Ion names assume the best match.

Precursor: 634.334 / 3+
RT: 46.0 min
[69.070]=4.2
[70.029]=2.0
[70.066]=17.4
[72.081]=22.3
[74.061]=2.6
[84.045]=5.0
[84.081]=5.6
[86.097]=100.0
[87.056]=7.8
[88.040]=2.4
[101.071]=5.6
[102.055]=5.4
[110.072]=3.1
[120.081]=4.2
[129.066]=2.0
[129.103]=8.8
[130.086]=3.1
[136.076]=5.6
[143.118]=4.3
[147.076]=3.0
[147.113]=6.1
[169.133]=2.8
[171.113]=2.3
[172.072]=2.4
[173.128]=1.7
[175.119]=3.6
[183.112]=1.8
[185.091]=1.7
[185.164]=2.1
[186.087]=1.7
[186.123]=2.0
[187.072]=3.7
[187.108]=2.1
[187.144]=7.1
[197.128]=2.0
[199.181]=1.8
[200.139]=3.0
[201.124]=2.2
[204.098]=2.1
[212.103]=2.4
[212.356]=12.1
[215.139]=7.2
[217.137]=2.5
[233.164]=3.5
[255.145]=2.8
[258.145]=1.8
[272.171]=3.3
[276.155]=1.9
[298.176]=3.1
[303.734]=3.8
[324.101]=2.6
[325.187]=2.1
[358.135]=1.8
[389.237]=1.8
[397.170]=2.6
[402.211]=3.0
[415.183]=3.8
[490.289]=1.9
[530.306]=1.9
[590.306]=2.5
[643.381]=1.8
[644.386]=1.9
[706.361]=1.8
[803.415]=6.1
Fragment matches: 70.066 is imm P, 72.081 is imm V, 74.061 is y1^2+, 84.045 is imm E-H2O, 84.081 is imm K-NH3, 86.097 is imm L/I, 87.056 is imm N, 88.040 is imm D, 101.071 is int AG-CO, 102.055 is imm E, 129.066 is int AG, 129.103 is y1-H2O, 130.086 is y1-NH3, 147.113 is y1, 172.072 is int GN, 173.128 is int TV-CO, 183.112 is int TV-H2O, 185.091 is int PS, 187.072 is int DA, 187.144 is a2, 197.128 is b2-H2O, 201.124 is int TV, 215.139 is b2, 258.145 is y2-H2O, 276.155 is y2, 298.176 is b3-H2O, 325.187 is int NIP, 358.135 is int DAGN, 389.237 is y3, 402.211 is y7^2+, 415.183 is int PSET, 490.289 is y4, 706.361 is y6, 803.415 is y7
Peptide: ITTVNVDAGNIPSETIEK
P(correct): 0.90
Other possibilities: nothing close
Mods: none
Molecular formula: C81H137N21O31
Calculated monoisotopic mass: 1899.9789 Da
Intensity explained: 73%
From protein: Cell division protein DivIB (divIB, A0A3F3H0T2)
Neutral mass: 1899.980 Da
Order not fixed by the main ion series: I1-T2, T3-I11, S13-E14

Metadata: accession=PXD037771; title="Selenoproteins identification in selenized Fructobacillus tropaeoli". This sample is of Fructobacillus tropaeoli origin. The sample: strain: CRL 2034; material: cell-free extract; medium: MRSf; time: 24 h growth; extract: size-exclusion chromatography selenium peak fraction, trypsin digest. Protease: trypsin. Acquired on Q Exactive HF with HCD.